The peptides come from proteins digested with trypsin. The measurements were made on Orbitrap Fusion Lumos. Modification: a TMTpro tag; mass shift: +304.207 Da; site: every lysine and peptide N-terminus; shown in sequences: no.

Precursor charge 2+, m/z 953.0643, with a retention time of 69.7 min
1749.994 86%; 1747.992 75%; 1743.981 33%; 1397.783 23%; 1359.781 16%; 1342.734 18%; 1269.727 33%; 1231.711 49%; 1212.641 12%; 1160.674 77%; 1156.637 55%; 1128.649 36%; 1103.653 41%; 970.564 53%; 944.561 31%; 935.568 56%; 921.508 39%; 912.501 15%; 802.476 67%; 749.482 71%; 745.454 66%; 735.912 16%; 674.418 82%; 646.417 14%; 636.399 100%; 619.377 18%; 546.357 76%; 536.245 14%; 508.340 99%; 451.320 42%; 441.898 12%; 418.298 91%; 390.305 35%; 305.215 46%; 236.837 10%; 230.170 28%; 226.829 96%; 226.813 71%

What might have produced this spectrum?
LQQAGPAWIQGK (0.99)

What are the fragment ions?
[(305.215, "intact tag"), (390.305, "a1+"), (418.298, "b1+"), (451.320, "y1+"), (508.340, "y2+"), (546.357, "b2+"), (619.377, "y3-NH3+"), (636.399, "y3+"), (646.417, "a3+"), (674.418, "b3+"), (745.454, "b4+"), (749.482, "y4+"), (802.476, "b5+"), (935.568, "y5+"), (970.564, "b7+"), (1103.653, "y7+"), (1128.649, "a8+"), (1156.637, "b8+"), (1160.674, "y8+"), (1231.711, "y9+"), (1269.727, "b9+"), (1342.734, "y10-NH3+"), (1359.781, "y10+"), (1397.783, "b10+")]

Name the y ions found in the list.
y1, y2, y3, y4, y5, y7, y8, y9 and y10.

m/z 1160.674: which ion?
That peak, m/z 1160.674, is y8+: the last 8 residues (GPAWIQGK), charge 1+.

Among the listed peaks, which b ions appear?
b1, b2, b3, b4, b5, b7, b8, b9 and b10.

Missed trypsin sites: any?
None.